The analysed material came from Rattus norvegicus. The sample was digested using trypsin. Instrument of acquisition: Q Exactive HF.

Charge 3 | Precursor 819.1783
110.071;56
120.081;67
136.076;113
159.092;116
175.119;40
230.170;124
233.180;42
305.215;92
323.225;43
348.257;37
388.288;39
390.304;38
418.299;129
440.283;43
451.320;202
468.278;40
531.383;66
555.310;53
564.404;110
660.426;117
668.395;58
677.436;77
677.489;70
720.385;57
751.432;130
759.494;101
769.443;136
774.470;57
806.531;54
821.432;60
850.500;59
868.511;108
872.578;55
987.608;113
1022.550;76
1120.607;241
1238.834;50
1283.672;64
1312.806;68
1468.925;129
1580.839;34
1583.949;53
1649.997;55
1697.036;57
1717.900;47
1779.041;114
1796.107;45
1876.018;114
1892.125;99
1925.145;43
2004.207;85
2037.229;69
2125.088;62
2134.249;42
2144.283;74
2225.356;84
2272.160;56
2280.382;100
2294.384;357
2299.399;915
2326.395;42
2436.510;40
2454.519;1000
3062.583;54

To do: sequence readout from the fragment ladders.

For precursor m/z 819.1783 and charge 3+: neutral mass 2454.513 Da.

y ladder (C-terminus first), start = water + proton (19.018):
y1 451.320: +432.302 = K(+304.21)
y2 564.404: +113.084 = L/I
y3 677.489: +113.085 = L/I
y4 806.531: +129.042 = E
y5 1238.834: +432.303 = K(+304.21)
y7 1468.925: +230.091 = maybe E + T, or M + V; order not shown
y8 1583.949: +115.024 = D
y9 1697.036: +113.087 = L/I
y10 1796.107: +99.071 = V
y11 1925.145: +129.038 = E
Step from the last y ion to MH+: 530.38 = perhaps L/I + L/I, after taking off the terminal +304.21

b series, N-terminal residue first, counted from a proton (1.007):
b1 418.299: +417.292 = L/I with the terminal +304.21
b2 531.383: +113.084 = L/I
b3 660.426: +129.043 = E
b4 759.494: +99.068 = V
b5 872.578: +113.084 = L/I
b6 987.608: +115.030 = D
b 1649.997: +662.389 = a stretch of undetermined residues
b 1779.041: +129.044 = E
b 1892.125: +113.084 = L/I
MH+ - H2O - last b ion: 545.38 = maybe K(+304.21) + L/I; order not shown

Partial sequence: [TMTpro]-LLEVLD[gap 230.091]K[TMTpro]ELLK[TMTpro]. Mass does not tell L from I, so L stands for either.

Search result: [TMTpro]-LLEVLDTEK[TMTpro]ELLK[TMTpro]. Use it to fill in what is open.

- TE: calculated 230.090, observed 230.091
The peptide's calculated mass is 2454.513 Da.

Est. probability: 0.99
Assignments: 451.320 = y1 | 564.404 = y2 | 677.489 = y3 | 806.531 = y4 | 1238.834 = y5 | 1468.925 = y7 | 1583.949 = y8 | 1697.036 = y9 | 1796.107 = y10 | 1925.145 = y11 | 418.299 = b1 | 531.383 = b2 | 660.426 = b3 | 759.494 = b4 | 872.578 = b5 | 987.608 = b6 | 1649.997 = b9 | 1779.041 = b10 | 1892.125 = b11 | 390.304 = a1 | 305.215 = tag ion